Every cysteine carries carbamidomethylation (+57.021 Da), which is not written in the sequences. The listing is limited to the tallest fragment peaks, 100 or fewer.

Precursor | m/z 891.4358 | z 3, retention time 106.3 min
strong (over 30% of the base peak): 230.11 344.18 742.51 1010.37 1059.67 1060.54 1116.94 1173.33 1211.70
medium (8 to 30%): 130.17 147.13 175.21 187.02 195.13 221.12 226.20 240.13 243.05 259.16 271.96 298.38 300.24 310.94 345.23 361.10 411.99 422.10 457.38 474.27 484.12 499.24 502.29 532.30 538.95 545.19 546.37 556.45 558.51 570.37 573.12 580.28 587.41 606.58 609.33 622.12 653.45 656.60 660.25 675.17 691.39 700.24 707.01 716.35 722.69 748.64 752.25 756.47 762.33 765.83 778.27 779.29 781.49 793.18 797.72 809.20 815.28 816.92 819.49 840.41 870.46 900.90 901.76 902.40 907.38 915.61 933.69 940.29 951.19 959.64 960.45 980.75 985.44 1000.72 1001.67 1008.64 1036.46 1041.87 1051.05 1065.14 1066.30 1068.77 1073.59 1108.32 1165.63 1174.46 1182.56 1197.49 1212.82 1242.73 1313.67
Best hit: TQNIVTDNRHDS(ph)PEAVVEIIGER (0.99)
Mods: phosphorylation on S12 | Chemical formula: C108H179N34O43P | Monoisotopic mass: 2671.2603 Da | Error: +9.5 ppm | Source protein: E3 ubiquitin-protein ligase complex SLX5-SLX8 subunit SLX8 (SLX8, P40072) | Protein's organism: Saccharomyces cerevisiae | Residues the ladder does not order: T1-Q2, I4-T6, N8-S12, P13-E14, A15-V17, G21-E22
Fragment matches: 175.21 = y(1), 230.11 = b(2), 344.18 = b(3), 361.10 = y(3), 474.27 = y(4), 570.37 = y(5)-NH3, 587.41 = y(5), 606.58 = y(11)++, 716.35 = y(6), 951.19 = y(16)++, 959.64 = y(17)-H3PO4++, 985.44 = y(9), 1008.64 = y(17)++, 1010.37 = y(18)-H3PO4++, 1051.05 = b(19)-H3PO4++, 1173.33 = y(21)-H3PO4++, 1211.70 = y(11), 1212.82 = y(11) 13C

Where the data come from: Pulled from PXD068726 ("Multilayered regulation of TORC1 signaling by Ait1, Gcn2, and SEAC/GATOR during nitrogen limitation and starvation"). In terms of species, the sample is from Saccharomyces cerevisiae. The digest was prepared with trypsin. The experiment used Orbitrap Fusion Lumos as its mass spectrometer. Expect fragment mass errors of up to 0.5 m/z.